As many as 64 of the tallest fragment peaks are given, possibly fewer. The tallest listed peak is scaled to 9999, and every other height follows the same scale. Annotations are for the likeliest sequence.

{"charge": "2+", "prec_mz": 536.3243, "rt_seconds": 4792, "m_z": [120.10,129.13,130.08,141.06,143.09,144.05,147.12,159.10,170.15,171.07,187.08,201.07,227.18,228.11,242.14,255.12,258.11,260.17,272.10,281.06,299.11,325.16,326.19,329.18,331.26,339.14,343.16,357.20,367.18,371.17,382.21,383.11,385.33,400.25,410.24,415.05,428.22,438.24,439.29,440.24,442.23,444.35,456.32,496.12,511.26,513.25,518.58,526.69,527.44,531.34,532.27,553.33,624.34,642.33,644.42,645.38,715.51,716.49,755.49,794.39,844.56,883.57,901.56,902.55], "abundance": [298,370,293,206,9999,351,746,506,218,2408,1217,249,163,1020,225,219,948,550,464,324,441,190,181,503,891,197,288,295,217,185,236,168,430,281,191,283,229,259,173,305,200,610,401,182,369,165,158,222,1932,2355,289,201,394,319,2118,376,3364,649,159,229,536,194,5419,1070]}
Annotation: 147.12 [y(1)], 260.17 [y(2)], 331.26 [y(3)], 444.35 [y(4)], 531.34 [y(5)], 644.42 [y(6)], 715.51 [y(7)], 844.56 [y(8)], 901.56 [y(9)], 171.07 [b(2)], 228.11 [b(3)], 357.20 [b(4)], 428.22 [b(5)], 129.13 [y(1)-H2O], 242.14 [y(2)-H2O], 883.57 [y(9)-H2O], 339.14 [b(4)-H2O], 410.24 [b(5)-H2O], 794.39 [b(9)-H2O], 143.09 [a(2)], 329.18 [a(4)], 400.25 [a(5)], 527.44 [precursor-H2O^2], 532.27 [y(5) isotope], 645.38 [y(6) isotope], 716.49 [y(7) isotope], 902.55 [y(9) isotope]
Candidates, best first:
1) GIGEAISLALK [99%]
Modified residues: none; Formula: C48H86N12O15; Calculated mass: 1070.6336 Da; Bond coverage: 9 of 10; Order taken from the database: G1-I2

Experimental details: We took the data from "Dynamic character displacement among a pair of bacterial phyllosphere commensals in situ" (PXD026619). Species in the dataset: Rhizobium sp. Leaf68 and Sphingomonas sp. Leaf257. Two leaf commensal bacteria, Sphingomonas Leaf257 and Rhizobium Leaf68, were recovered from Arabidopsis phyllosphere after mono- or co-colonization and their proteomes compared. Growth on agar served as a reference to in planta conditions. The aim was to test whether co-occurrence shifts proteome allocation. For digestion, trypsin was used. The spectra come from Orbitrap Fusion, and fragmentation was by HCD. Fragment masses are of low resolution, good to about 0.5 m/z.